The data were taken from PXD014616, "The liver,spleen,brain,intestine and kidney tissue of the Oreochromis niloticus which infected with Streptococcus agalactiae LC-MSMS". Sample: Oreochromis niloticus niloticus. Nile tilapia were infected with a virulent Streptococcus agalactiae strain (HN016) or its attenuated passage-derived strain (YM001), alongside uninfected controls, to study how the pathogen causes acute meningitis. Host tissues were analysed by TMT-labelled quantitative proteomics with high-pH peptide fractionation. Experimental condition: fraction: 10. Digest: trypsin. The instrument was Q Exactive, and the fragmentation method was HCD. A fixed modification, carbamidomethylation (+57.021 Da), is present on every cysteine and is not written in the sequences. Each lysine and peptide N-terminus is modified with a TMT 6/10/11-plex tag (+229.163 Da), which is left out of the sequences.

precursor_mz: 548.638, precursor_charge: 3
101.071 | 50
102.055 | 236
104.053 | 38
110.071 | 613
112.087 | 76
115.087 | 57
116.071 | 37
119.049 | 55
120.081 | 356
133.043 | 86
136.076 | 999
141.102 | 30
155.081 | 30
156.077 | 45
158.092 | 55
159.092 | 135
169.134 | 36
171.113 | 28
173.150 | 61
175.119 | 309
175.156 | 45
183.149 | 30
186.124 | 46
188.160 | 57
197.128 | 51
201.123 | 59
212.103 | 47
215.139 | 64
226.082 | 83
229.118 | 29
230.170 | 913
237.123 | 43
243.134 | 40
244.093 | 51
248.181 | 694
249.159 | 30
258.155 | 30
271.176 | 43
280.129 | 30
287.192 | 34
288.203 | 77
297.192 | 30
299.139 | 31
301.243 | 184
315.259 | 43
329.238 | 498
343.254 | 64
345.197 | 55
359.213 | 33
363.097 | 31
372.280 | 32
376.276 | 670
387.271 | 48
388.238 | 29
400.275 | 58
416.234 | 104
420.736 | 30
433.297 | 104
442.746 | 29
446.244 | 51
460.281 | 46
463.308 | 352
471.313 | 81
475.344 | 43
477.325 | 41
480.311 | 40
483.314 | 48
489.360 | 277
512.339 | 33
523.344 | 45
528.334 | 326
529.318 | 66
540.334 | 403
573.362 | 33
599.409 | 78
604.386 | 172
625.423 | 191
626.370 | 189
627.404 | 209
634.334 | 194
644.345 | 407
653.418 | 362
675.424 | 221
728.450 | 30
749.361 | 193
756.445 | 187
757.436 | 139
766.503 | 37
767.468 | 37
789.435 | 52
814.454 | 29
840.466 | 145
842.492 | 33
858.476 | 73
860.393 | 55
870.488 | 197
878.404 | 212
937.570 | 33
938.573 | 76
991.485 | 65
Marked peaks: 175.12 (y1 +R), 288.20 (y2 +L), 387.27 (y3 +V), 634.33 (y5 +SC), 749.36 (y6 +D), 878.40 (y7 +E), 991.49 (y8 +I), 329.24 (b1 +V), 483.31 (b3 +PG), 540.33 (b4 +G), 653.42 (b5 +I), 766.50 (b6 +I), 158.09 (y1-NH3), 271.18 (y2-NH3), 860.39 (y7-H2O), 301.24 (a1), 512.34 (a4), 625.42 (a5), 212.10 (int PGG), 363.10 (int DSC), 102.06 (imm. E), 112.09 (imm. R-NH3), 133.04 (imm. C(cam)), 230.17 (cleaved tag)
Rank 1: VPGGIIEDSCVLR
Probability correct: 0.99
Modifications: only the fixed ones
Monoisotopic mass: 1642.8915 Da
Matched intensity: 33%
Bond coverage: 10 of 12
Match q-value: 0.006
Species: Oreochromis niloticus
Observed mass: 1642.892 Da